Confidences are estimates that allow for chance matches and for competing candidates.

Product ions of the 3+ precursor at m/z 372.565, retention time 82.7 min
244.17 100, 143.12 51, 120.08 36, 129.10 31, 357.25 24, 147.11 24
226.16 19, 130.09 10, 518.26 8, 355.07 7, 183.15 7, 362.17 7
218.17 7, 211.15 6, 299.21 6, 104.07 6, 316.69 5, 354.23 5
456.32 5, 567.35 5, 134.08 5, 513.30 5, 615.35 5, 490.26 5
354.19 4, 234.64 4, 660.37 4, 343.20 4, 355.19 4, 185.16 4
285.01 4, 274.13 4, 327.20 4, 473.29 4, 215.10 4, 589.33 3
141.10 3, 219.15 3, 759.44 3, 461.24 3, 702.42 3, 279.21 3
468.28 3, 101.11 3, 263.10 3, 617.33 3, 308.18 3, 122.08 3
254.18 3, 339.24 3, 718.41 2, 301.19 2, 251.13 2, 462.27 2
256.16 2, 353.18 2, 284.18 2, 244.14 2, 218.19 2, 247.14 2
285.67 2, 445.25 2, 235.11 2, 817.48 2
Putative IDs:
* [Carbamidomethyl]-IKVDFVIPK	good
Bonds covered: 8 of 8 | Protein match: Cold shock domain-containing protein E1 (CSDE1, O75534) | Location: 287-295 | Protein's organism: Homo sapiens | Order taken from the database: none
Ion assignments:
| m/z | ion |
|---|---|
| 101.11 | immonium K |
| 120.08 | immonium F |
| 129.10 | y1-H2O |
| 130.09 | y1-NH3 |
| 141.10 | b2-H2O^2+ |
| 143.12 | a1 |
| 147.11 | y1 |
| 183.15 | int IP-CO |
| 211.15 | int IP |
| 215.10 | int VD |
| 219.15 | int FV-CO |
| 226.16 | y2-H2O |
| 235.11 | int DF-CO |
| 244.17 | y2 |
| 247.14 | int FV |
| 263.10 | int DF |
| 299.21 | b2 |
| 339.24 | y3-H2O |
| 343.20 | int KVD |
| 357.25 | y3 |
| 362.17 | int VDF |
| 456.32 | y4 |
| 461.24 | int VDFV |
| 473.29 | y8^2+ |
| 490.26 | int KVDF |
| 513.30 | b4 |
| 660.37 | b5 |
| 718.41 | y6 |
| 759.44 | b6 |
| 817.48 | y7 |

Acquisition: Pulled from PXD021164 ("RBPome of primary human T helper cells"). Organism: Homo sapiens. Recorded for this sample: material: CD4+ T helper cells (TH0 culture); treatment: UV crosslinking; extract: oligo-dT RNA interactome capture eluate, RNase treated. Enzymatic digestion was performed using trypsin. Setup: Q Exactive HF, HCD.